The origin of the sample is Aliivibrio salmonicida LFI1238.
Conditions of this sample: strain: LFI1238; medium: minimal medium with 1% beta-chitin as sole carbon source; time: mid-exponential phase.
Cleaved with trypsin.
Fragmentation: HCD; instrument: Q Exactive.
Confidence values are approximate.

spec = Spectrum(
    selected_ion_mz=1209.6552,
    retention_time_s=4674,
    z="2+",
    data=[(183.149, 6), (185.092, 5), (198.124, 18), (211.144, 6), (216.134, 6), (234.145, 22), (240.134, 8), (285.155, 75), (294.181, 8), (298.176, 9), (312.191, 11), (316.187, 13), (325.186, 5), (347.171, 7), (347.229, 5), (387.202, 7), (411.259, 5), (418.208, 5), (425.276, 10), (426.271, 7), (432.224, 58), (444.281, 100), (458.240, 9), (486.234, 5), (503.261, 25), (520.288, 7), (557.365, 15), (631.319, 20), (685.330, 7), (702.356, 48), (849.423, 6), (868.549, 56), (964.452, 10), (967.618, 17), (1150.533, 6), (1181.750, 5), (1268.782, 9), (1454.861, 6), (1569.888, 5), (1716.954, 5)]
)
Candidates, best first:
1. (cam)-INFAQAFDWSTIVPTLLPLSK 75%
Fragment matches:
| m/z | ion |
|---|---|
| 183.149 | int LP-CO |
| 211.144 | int LP |
| 216.134 | y2-H2O |
| 234.145 | y2 |
| 285.155 | b2 |
| 294.181 | int PTL-H2O |
| 298.176 | int VPT |
| 312.191 | int PTL |
| 347.171 | int FAQ |
| 347.229 | y3 |
| 411.259 | int TIVP |
| 418.208 | int FAQA |
| 425.276 | int PTLL |
| 426.271 | y4-H2O |
| 432.224 | b3 |
| 444.281 | y4 |
| 486.234 | b4-NH3 |
| 503.261 | b4 |
| 557.365 | y5 |
| 631.319 | b5 |
| 685.330 | b6-NH3 |
| 702.356 | b6 |
| 849.423 | b7 |
| 868.549 | y8 |
| 964.452 | b8 |
| 967.618 | y9 |
| 1150.533 | b9 |
| 1181.750 | y11 |
| 1268.782 | y12 |
| 1454.861 | y13 |
| 1569.888 | y14 |
| 1716.954 | y15 |